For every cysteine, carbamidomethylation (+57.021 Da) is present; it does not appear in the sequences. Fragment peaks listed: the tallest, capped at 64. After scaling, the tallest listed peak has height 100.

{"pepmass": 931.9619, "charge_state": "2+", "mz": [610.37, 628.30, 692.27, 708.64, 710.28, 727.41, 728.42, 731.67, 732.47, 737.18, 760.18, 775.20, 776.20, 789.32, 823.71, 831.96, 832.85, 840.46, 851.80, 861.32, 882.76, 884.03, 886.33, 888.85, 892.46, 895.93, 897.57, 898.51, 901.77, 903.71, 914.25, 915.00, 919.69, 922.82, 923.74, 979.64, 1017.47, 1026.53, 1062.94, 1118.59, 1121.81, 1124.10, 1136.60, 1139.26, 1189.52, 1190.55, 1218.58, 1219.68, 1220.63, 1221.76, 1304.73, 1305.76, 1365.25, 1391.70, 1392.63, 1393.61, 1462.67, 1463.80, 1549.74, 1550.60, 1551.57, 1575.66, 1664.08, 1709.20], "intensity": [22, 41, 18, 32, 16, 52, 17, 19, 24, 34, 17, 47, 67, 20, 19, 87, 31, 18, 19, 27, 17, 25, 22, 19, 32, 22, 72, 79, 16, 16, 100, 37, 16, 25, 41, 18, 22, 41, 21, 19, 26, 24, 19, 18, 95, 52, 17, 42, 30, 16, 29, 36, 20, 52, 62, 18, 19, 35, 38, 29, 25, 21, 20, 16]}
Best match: SLLSASDYEGLVEQSKH
Match probability: 0.99
Other possibilities: none in contention
PTMs: none | Molecular formula: C80H127N21O30 | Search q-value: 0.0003 | Protein: Glycine cleavage system H protein (KP509_26G032600, A0A8T2RLT7) | Species: Ceratopteris richardii
Peak assignments:
ion	m/z
y5-H2O+	610.37
y5+	628.30
y6-NH3+	710.28
y6+	727.41
y6+ isotope	728.42
y15++	831.96
y7+	840.46
y8+	897.57
precursor-H2O++	922.82
y9+	1026.53
b11-H2O+	1118.59
b11+	1136.60
y10+	1189.52
y10+ isotope	1190.55
y11+	1304.73
y12+	1391.70
y13+	1462.67
y14+	1549.74
y14+ isotope	1550.60

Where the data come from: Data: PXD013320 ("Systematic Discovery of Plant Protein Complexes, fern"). The sample was sourced from Ceratopteris richardii. Experimental condition: run type: fraction series; material: frond extract; extract: native extract, size exclusion chromatography. Digest: trypsin. The mass spectrometer was Orbitrap Fusion. Fragment masses are of low resolution, good to about 0.5 m/z.